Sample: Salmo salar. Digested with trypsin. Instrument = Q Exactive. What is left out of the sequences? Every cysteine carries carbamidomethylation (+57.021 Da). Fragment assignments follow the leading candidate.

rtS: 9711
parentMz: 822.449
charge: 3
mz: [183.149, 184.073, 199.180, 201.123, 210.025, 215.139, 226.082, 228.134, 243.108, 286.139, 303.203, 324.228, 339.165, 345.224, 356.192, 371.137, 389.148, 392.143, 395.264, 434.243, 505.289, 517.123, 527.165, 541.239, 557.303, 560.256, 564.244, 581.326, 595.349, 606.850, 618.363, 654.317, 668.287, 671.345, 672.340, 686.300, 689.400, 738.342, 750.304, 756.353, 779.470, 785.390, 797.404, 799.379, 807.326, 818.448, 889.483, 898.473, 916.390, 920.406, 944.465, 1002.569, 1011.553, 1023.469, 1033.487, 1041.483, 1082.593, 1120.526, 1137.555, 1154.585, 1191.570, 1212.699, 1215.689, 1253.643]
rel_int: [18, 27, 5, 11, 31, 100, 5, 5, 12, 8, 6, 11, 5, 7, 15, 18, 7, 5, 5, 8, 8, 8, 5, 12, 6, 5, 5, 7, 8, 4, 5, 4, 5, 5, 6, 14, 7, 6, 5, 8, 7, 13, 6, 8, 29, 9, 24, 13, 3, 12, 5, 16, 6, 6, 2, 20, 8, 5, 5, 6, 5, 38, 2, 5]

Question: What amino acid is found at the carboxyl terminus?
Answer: Lysine (K).

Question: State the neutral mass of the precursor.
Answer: M = (m/z − 1.00728) × 3 = 2464.325 Da.

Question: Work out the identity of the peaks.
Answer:
1212.699 → y12
889.483 → y9
1041.483 → b10
1002.569 → y10
356.192 → b3
243.108 → b2
324.228 → PLI internal
818.448 → y8
595.349 → PLIAEA internal
505.289 → y5
286.139 → LGD internal
756.353 → b7
434.243 → y4
689.400 → y7
1154.585 → b11
303.203 → y3
738.342 → b7-H2O
1023.469 → b10-H2O
339.165 → b3-NH3
618.363 → y6
1253.643 → b12
395.264 → PLIA internal
226.082 → b2-NH3
1137.555 → b11-NH3
606.850 → y12²⁺

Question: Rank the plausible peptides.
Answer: QNLPDSTLGDLVPLIAEALAMGVK
Conf.: 99%
Also possible: none

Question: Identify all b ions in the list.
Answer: b2, b3, b7, b10, b11 and b12.

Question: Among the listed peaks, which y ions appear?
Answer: y3, y4, y5, y6, y7, y8, y9, y10 and y12.

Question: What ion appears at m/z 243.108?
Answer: m/z 243.108 is labelled b2, which refers to the first 2 residues (QN), charge 1+.